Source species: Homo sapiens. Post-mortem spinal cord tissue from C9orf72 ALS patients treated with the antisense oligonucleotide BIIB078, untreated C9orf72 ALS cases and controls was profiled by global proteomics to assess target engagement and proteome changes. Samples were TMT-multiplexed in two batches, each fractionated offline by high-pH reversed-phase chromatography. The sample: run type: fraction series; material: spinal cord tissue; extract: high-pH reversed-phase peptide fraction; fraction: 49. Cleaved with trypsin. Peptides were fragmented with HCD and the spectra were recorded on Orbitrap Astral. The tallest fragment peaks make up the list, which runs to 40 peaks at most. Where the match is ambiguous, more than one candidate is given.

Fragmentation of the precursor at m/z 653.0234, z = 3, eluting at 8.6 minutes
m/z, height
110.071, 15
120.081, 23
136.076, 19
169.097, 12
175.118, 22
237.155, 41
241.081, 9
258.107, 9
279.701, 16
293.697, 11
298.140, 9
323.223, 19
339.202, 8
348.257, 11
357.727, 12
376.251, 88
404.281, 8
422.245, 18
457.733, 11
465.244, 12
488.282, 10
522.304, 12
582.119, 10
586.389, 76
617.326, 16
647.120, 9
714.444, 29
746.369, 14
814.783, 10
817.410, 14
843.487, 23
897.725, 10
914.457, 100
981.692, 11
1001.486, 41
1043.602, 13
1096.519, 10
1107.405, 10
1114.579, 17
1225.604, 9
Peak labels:
175.118 y1 +R
488.282 y4 +EAL
617.326 y5 +E
746.369 y6 +E
817.410 y7 +A
914.457 y8 +P
457.733 y8++
1001.486 y9 +S
1114.579 y10 +L
376.251 b1 +(tmtpro)-A
586.389 b3 +PL
714.444 b4 +Q
843.487 b5 +E
1043.602 b7 +LS
1225.604 y11-H2O
348.257 a1
169.097 internal PA
258.107 internal QE
298.140 internal PAE
339.202 internal PLQ
Proposed peptides: {"(tmtpro)-APLQELSPAEEEALR": "almost certain, 99%"}
Modifications: a TMTpro tag on the N-terminus; Chemical formula: C79[13C]7H142N20[15N]2O29; Error: -0.3 ppm; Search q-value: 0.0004; Protein: 4-hydroxy-2-oxoglutarate aldolase, mitochondrial (HOGA1, Q86XE5); Taxon: Homo sapiens; Observed mass: 1956.048 Da; Order taken from the database: P2-L3, E12-L14